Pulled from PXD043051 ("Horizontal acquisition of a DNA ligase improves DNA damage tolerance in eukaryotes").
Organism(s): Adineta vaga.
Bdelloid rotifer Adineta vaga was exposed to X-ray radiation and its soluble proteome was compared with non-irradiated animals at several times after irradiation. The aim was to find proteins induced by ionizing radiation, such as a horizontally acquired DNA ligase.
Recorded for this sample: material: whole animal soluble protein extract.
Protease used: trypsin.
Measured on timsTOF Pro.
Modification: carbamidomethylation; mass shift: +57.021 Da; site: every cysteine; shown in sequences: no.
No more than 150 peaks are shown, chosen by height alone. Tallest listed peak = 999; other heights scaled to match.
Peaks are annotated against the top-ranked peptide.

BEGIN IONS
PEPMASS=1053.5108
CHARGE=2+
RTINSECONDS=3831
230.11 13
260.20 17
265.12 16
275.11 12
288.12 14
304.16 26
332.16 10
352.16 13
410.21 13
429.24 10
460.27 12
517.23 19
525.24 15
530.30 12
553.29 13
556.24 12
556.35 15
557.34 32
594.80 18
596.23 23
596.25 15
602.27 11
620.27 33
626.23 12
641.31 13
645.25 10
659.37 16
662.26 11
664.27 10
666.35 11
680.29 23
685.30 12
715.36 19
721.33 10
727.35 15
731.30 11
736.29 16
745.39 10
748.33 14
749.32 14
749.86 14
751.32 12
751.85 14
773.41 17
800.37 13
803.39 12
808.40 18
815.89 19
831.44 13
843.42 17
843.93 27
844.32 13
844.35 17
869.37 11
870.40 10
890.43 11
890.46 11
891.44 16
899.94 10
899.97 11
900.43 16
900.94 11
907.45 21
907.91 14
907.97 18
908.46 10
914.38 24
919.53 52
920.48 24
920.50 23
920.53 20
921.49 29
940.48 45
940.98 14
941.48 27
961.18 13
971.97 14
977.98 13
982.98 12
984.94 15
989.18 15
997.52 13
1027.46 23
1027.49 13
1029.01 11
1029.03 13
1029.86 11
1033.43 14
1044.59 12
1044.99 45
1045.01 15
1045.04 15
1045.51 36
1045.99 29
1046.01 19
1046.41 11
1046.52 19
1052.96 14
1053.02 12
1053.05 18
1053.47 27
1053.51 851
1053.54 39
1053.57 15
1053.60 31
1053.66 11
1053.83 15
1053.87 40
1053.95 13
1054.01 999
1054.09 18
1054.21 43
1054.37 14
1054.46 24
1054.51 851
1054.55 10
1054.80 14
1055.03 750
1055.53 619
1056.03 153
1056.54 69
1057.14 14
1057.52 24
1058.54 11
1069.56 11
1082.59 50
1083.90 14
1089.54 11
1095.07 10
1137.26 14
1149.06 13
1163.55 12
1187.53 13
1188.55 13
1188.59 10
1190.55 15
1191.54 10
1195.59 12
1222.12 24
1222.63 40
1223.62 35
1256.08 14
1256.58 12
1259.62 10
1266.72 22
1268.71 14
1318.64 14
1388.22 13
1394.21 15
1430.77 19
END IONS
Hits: not identified